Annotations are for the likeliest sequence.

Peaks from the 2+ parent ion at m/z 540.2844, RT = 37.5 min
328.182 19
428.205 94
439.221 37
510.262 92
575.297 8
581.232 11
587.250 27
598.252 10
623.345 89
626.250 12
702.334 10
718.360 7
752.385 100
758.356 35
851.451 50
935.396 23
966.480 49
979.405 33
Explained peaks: 328.18 (b3); 439.22 (y3); 510.26 (y4); 623.35 (y5); 752.39 (y6); 851.45 (y7); 966.48 (y8)
Possible identities:
* LDVEIATYR (prob. 0.99)
Modified residues: none
Residues the ladder does not order: T7-R9

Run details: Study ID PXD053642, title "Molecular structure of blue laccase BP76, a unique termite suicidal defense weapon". The sample was prepared from Neocapritermes taracua. Digested with trypsin. Spectra were acquired on timsTOF SCP.